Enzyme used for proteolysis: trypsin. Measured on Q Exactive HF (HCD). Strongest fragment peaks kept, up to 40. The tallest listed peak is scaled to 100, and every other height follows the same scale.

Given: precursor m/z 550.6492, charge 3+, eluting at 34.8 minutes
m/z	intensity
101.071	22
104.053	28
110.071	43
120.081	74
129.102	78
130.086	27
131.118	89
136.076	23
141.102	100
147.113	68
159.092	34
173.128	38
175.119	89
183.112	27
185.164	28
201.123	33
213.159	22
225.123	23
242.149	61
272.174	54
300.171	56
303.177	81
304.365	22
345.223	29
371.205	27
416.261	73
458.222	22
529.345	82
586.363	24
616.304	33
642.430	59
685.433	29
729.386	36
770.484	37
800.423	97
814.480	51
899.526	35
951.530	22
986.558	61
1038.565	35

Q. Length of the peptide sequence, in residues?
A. The peptide has 15 residues.

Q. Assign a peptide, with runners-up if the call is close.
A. LQGVLTSHEVQAVLR
Reliability: high
Lower-ranked matches: none

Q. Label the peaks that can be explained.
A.
175.119 → y1
242.149 → b2
814.480 → y7
110.071 → immonium H
1038.565 → y9
685.433 → y6
586.363 → y5
225.123 → b2-NH3
101.071 → immonium Q
951.530 → y8